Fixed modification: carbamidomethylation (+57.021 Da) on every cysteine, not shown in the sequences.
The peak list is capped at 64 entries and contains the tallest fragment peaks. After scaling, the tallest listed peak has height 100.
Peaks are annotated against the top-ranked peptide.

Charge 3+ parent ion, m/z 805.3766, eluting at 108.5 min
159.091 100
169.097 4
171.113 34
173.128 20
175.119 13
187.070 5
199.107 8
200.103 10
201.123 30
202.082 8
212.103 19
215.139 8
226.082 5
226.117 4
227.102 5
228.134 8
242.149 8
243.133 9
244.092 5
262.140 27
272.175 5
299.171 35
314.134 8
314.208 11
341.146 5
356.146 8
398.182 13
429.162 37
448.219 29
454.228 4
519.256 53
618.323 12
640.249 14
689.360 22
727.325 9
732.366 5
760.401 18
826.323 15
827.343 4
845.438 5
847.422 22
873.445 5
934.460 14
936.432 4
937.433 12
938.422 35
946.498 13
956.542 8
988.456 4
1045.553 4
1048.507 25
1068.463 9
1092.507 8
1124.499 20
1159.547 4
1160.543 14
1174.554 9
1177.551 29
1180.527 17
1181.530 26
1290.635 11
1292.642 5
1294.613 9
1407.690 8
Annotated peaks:
262.140,y(2)
448.219,y(3)
519.256,y(4)
618.323,y(5)
689.360,y(6)
760.401,y(7)
847.422,y(8)
934.460,y(9)
1048.507,y(10)
1177.551,y(11)
1290.635,y(12)
171.113,b(2)
299.171,b(3)
727.325,b(7)
938.422,b(9)
1124.499,b(10)
1159.547,y(11)-H2O
199.107,int PT
200.103,int AQ
202.082,int NS
212.103,int PN
215.139,int LE-CO
226.082,int EN-H2O
226.117,int QP
242.149,int AAV
243.133,int LE
244.092,int EN
314.134,int PTD
398.182,int PNW
429.162,int PTDD
159.091,immonium W
Match: VAQPTDDPNWLENSSAAVAWDK - high, 99%
Formula: C106H156N28O37 | Monoisotopic mass: 2413.1186 Da | Share of listed intensity explained: 67% | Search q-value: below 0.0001 | Organism: Ruegeria pomeroyi | Residues whose order the peaks leave open: V1-A2, P4-D7, P8-N9, D21-K22

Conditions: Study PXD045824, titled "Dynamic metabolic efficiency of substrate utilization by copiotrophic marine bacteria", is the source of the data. The study covers Alteromonas macleodii and Ruegeria pomeroyi DSS-3. Conditions of this sample: strain: DSS-3; material: cells; medium: acetate. Proteolysis: trypsin. These spectra were measured on Orbitrap Fusion.